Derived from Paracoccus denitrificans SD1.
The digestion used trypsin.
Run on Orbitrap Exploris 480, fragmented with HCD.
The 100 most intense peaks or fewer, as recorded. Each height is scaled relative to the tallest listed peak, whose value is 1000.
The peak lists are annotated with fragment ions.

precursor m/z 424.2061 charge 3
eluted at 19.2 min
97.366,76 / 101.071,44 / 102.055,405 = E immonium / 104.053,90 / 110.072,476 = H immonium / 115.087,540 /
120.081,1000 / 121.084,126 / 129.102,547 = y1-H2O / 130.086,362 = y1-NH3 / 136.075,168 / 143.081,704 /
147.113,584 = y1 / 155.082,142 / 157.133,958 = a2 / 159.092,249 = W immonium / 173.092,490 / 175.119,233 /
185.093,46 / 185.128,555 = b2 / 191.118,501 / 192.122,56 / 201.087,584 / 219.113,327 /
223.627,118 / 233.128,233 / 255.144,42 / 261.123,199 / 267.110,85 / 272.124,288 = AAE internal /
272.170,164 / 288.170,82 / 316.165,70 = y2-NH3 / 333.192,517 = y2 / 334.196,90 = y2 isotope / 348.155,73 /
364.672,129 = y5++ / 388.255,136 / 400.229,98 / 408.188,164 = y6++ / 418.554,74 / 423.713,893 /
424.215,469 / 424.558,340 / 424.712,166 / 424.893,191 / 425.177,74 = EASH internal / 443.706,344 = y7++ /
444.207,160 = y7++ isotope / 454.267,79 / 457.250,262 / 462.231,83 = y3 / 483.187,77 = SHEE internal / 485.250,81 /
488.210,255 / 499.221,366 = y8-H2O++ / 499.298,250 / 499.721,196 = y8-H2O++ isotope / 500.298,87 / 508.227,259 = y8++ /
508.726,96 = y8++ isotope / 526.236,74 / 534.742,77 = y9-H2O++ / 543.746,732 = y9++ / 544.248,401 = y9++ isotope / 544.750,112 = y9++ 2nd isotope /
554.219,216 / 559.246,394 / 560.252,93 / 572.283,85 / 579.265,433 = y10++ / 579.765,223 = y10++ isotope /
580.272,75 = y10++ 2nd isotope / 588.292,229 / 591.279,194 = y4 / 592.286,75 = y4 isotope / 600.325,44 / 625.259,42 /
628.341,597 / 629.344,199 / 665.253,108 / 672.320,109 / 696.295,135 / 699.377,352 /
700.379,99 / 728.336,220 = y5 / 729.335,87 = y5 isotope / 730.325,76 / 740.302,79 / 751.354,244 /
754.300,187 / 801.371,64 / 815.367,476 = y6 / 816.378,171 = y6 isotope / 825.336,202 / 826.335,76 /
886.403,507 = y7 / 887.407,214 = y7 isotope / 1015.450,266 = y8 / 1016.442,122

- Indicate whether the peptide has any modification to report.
  Nope.

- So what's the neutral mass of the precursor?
  In daltons, 1269.596, from (m/z − 1.00728) × 3.

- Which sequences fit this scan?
    IAAEASHEEWK (prob. 99%)

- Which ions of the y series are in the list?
  y1, y2, y3, y4, y5, y6, y7, y8, y9 and y10.

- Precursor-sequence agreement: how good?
  -2.0 ppm, based on a calculated m/z of 424.2069.